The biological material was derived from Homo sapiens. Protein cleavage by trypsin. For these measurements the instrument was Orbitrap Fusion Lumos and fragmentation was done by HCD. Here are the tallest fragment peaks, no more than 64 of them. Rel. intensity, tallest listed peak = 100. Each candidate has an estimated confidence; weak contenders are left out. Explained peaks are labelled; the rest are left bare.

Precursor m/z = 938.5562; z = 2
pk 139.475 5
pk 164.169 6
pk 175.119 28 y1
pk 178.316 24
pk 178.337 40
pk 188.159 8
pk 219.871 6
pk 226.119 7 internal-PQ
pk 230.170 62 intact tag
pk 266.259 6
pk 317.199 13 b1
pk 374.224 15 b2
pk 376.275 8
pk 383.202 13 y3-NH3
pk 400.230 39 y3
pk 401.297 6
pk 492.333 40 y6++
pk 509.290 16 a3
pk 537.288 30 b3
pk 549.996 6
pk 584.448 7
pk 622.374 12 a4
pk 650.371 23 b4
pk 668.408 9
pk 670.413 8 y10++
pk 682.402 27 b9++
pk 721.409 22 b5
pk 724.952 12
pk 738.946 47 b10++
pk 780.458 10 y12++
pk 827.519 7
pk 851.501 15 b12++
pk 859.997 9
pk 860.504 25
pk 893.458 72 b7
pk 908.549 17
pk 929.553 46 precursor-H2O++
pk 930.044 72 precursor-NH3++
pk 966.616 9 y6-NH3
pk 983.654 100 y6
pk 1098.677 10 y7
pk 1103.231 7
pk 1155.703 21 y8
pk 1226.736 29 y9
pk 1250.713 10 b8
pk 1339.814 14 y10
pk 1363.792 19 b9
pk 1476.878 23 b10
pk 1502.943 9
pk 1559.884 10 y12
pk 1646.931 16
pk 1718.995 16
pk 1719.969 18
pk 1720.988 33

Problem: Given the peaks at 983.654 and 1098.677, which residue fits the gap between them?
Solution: Here the gap is 115.023, a match for aspartate (D) with its residue mass of 115.027.

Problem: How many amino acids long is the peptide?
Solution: 13 amino acid residues.

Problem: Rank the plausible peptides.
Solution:
1. [TMT6plex]-SGYLAGDK[TMT6plex]LLPQR	almost certain, 99%

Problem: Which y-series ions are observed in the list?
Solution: y1, y3, y6, y7, y8, y9, y10 and y12.

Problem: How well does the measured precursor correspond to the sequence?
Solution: Calculated m/z 938.5565 implies an error of -0.3 ppm.

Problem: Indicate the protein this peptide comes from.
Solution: Moesin (MSN, P26038), residues 144 to 156.

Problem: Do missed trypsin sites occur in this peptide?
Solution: Uncut after K8; total 1.